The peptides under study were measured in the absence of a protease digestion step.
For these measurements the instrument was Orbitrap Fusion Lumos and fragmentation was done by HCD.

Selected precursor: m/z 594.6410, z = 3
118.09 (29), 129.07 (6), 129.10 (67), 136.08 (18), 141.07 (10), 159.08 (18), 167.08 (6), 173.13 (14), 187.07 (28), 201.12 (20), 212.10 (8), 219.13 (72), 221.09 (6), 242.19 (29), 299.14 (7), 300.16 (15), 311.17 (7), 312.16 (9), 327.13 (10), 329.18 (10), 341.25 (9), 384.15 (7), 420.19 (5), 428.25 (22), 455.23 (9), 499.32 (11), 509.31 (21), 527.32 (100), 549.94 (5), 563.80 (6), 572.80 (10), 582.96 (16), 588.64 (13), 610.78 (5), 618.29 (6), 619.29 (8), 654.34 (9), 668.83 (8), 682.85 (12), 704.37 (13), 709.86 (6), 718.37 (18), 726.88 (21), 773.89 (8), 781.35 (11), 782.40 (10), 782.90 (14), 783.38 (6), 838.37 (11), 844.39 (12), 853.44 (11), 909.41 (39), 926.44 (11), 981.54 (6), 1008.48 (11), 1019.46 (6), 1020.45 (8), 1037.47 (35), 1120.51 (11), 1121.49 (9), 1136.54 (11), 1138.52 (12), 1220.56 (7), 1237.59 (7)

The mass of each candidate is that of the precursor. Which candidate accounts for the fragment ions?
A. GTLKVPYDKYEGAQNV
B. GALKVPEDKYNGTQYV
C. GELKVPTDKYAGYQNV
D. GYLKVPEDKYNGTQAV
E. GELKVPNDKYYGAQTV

The answer is E. b and y ions with a match: 3 for A, 3 for B, 5 for C, 4 for D and 13 for E.

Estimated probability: 99%
Identified fragments:
118.09  y1
129.07  internal-GA
136.08  Y immonium
159.08  a2
187.07  b2
201.12  y2-H2O
212.10  internal-PN
219.13  y2
221.09  internal-YG
242.19  internal-LK
300.16  b3
311.17  internal-VPN
327.13  internal-PND
329.18  y3-H2O
341.25  internal-LKV
384.15  internal-YYG
420.19  internal-YGAQ
428.25  b4
455.23  internal-PNDK
499.32  a5
509.31  b5-H2O
527.32  b5
563.80  b10-H2O²⁺
572.80  b10²⁺
588.64  p-H2O³⁺
618.29  internal-PNDKY
619.29  y11-H2O²⁺
654.34  b11²⁺
668.83  y12-H2O²⁺
682.85  b12²⁺
709.86  b13-NH3²⁺
718.37  b13²⁺
773.89  b14-NH3²⁺
781.35  internal-PNDKYY
782.40  b14²⁺
782.90  b14²⁺+i
853.44  b8
981.54  b9
1237.59  y11-H2O